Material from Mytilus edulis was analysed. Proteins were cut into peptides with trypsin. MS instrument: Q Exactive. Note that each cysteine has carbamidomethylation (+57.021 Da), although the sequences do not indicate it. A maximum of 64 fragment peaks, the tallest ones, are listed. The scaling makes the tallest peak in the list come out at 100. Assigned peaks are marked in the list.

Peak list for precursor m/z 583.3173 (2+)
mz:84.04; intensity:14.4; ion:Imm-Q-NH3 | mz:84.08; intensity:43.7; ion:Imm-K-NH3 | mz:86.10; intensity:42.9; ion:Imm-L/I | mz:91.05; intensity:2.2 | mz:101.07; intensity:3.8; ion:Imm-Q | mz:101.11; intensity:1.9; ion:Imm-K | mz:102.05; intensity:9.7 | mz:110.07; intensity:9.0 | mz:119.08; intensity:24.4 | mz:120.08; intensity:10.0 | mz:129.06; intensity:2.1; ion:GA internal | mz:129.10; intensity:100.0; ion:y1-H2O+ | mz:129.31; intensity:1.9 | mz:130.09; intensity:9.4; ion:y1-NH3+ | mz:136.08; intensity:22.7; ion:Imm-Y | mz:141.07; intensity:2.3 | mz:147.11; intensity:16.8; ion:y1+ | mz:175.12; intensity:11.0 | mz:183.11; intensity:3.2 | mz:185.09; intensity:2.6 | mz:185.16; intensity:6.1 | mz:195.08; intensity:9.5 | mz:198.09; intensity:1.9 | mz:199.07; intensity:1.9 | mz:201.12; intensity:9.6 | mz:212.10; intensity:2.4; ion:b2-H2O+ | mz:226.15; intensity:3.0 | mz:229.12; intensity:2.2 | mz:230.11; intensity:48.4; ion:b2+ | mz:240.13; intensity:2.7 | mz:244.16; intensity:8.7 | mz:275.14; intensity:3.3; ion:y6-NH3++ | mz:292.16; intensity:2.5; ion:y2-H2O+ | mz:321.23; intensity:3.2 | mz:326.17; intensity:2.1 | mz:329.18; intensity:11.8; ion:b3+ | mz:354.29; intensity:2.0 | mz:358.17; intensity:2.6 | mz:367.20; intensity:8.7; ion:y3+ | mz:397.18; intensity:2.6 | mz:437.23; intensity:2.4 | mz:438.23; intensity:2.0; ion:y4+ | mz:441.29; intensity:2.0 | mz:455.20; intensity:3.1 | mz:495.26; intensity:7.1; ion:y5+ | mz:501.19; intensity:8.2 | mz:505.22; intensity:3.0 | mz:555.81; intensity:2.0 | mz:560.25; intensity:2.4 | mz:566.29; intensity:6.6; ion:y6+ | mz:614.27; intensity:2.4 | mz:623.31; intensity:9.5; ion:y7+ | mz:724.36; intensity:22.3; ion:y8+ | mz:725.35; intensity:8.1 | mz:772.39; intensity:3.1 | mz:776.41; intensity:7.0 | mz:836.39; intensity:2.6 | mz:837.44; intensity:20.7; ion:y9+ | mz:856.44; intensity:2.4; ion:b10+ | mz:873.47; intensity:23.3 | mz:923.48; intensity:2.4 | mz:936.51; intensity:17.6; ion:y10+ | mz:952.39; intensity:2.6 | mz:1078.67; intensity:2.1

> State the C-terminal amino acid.
K, that is, lysine.

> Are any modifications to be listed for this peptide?
No, none to report.

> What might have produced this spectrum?
1. TQVITGAGAGYK: very likely

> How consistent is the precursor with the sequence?
Expected m/z 583.3142; deviation +5.3 ppm.

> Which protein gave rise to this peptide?
inositol-phosphate phosphatase (MEDL_39721, A0A8S3T057), residues 250 to 261.